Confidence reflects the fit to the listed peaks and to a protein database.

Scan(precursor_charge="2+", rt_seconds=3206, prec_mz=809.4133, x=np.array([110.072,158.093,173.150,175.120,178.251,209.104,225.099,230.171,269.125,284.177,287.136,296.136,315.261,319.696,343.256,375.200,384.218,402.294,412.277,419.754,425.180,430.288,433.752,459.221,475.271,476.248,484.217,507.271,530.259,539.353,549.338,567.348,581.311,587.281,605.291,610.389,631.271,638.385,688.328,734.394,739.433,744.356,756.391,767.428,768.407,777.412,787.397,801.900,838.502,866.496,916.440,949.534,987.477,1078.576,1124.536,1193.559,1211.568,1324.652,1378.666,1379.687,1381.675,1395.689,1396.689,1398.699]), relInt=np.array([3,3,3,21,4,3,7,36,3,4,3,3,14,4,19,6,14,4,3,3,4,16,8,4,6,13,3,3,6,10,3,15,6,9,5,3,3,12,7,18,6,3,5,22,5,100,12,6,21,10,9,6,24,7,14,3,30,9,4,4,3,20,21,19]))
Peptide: [TMT6plex]-LSHAEVM[Oxidation]ETAER - secure, 99%
Theoretical neutral mass: 1616.8031 Da
Precursor error: +5.5 ppm
Matched intensity: 72%
Backbone bonds with an ion: 10 of 11
Protein: Purine nucleoside phosphorylase (Dhaf_3448, B8FPN4)
Observed mass: 1616.812 Da
Order not fixed by the main ion series: A10-E11
Interpreted peaks:
* 110.072 = H immonium
* 158.093 = y1-NH3
* 175.120 = y1
* 230.171 = intact tag
* 287.136 = y2-NH3
* 296.136 = int SHA
* 315.261 = a1
* 343.256 = b1
* 375.200 = y3
* 402.294 = a2
* 412.277 = b2-H2O
* 425.180 = int SHAE
* 430.288 = b2
* 433.752 = b6++
* 459.221 = y4-NH3
* 476.248 = y4
* 507.271 = b7++
* 539.353 = a3
* 549.338 = b3-H2O
* 567.348 = b3
* 587.281 = y5-H2O
* 605.291 = y5
* 610.389 = a4
* 638.385 = b4
* 688.328 = y6-CH4SO
* 739.433 = a5
* 767.428 = b5
* 777.412 = precursor-CH4SO++
* 787.397 = y7-CH4SO
* 838.502 = a6
* 866.496 = b6
* 916.440 = y8-CH4SO
* 949.534 = b7-CH4SO
* 987.477 = y9-CH4SO
* 1078.576 = b8-CH4SO
* 1124.536 = y10-CH4SO
* 1211.568 = y11-CH4SO

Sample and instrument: This sample is of Desulfitobacterium hafniense DCB-2 origin. Experimental condition: strain: DCB-2; material: cells; extract: OFF-Gel peptide fraction; fraction: 03. Protein cleavage by trypsin. Measured on Orbitrap Fusion Lumos (HCD).